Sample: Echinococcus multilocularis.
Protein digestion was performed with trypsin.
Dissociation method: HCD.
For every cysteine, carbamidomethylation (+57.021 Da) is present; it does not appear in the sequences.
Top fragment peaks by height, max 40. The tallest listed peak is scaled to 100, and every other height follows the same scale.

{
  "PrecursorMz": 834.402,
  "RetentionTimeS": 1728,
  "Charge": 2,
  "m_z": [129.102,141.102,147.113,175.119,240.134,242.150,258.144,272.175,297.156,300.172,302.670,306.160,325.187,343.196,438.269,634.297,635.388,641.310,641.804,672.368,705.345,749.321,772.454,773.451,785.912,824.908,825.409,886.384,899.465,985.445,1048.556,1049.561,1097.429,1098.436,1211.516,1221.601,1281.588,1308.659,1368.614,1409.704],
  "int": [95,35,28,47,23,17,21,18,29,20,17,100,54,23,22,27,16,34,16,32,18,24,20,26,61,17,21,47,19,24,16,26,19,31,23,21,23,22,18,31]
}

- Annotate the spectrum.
  175.119 [y1]; 306.160 [y2]; 634.297 [y5]; 749.321 [y6]; 886.384 [y7]; 985.445 [y8]; 1281.588 [y11]; 641.310 [y11 2+]; 1368.614 [y12]; 300.172 [b2]; 272.175 [a2]; 825.409 [p-H2O 2+]; 297.156 [int. PAQ]

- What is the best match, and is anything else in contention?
  1) LWSPAQVHDVNDMR (99%)

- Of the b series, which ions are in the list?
  b2.

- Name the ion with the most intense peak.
  That peak, m/z 306.160, is y2: the last 2 residues (MR), charge 1+.